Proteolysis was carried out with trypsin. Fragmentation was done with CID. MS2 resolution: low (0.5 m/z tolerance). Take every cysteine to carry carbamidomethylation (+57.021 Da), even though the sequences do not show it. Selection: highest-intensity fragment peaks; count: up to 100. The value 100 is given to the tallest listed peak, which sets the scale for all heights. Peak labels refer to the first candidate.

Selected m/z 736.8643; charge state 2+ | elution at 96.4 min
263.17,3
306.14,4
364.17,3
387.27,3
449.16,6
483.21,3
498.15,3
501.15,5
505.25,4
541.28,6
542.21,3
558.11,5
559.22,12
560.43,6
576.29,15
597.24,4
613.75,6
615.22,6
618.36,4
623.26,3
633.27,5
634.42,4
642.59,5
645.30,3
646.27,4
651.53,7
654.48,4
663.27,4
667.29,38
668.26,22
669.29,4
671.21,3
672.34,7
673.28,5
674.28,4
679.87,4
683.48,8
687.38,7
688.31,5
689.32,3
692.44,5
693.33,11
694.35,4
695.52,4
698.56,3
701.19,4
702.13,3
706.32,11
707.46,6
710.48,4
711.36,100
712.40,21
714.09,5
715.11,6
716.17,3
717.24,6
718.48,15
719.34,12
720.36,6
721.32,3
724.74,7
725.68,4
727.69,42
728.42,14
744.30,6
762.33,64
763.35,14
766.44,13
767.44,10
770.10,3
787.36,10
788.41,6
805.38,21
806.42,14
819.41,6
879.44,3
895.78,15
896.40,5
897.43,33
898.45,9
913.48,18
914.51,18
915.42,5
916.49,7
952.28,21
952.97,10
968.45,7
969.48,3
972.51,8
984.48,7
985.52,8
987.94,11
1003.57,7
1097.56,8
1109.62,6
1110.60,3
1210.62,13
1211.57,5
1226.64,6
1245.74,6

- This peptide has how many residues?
  The peptide has 12 residues.

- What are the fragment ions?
  y2 +PF: 263.17
y3 +T: 364.17
y4 +H: 501.15
y6 +PL: 711.36
y7 +W: 897.43
y8 +A: 968.45
y9 +E: 1097.56
y10 +E: 1226.64
b4: 505.25
b5 +A: 576.29
b6 +W: 762.33
b8 +PL: 972.51
b9 +H: 1109.62
b10 +T: 1210.62
y4-H2O: 483.21
y6-H2O: 693.33
y7-H2O: 879.44
b5-NH3: 559.22
b6-H2O: 744.30
prec-H2O++: 727.69
y6-H2O iso1: 694.35
y6 iso1: 712.40
b6 iso1: 763.35
y7 iso1: 898.45
y8 iso1: 969.48
b9 iso1: 1110.60
b10 iso1: 1211.57

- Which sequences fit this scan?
  VFEEAWPLHTPF (prob. 0.99)

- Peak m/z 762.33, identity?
  The peak at m/z 762.33 is the ion b6, which here means the first 6 residues (VFEEAW), charge 1+.

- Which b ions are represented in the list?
  b4, b5, b6, b8, b9 and b10.